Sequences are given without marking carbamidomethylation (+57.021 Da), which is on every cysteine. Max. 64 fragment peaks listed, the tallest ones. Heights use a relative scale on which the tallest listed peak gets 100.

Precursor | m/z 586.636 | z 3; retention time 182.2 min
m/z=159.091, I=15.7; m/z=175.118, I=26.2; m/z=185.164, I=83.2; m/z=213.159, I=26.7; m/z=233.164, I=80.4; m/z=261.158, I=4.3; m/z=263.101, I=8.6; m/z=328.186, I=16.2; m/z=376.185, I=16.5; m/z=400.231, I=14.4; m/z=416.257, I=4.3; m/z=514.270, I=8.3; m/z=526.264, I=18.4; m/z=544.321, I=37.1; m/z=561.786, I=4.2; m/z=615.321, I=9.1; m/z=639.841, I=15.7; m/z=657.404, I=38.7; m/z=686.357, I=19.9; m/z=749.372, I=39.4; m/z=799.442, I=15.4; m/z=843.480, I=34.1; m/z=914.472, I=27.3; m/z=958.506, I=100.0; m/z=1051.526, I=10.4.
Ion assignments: y1 at 175.118, y3 at 400.231, y4 at 514.270, y5 at 615.321, y6 at 686.357, y7 at 799.442, y8 at 914.472, y9 at 1051.526, y9++ at 526.264, y10++ at 561.786, y13++ at 749.372, b2 at 261.158, b3 at 376.185, a2 at 233.164, DF internal at 263.101
Candidate: FLDFLAHDIATNPQR, 99%
PTMs: none
Chemical formula: C80H120N22O23
Calculated mass: 1756.8897 Da
Share of listed intensity explained: 45%
Taxon: Pseudomonas putida
Observed mass: 1756.886 Da
Probably co-isolated: VLDWLQLQR, 2+, precursor 585.83. Ions: b2 at 213.159, b3 at 328.186, y4 at 544.321, y5 at 657.404, y6 at 843.480, y7 at 958.506

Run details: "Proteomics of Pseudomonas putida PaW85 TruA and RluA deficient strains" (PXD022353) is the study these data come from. The sample is from Pseudomonas putida KT2440. Conditions of this sample: strain: PaW85 (KT2440 isogenic); material: whole cells; genotype: rluA deletion; medium: M9 glucose + casamino acids; time: mid-log phase. Enzyme used for proteolysis: trypsin. Which instrument? LTQ Orbitrap XL.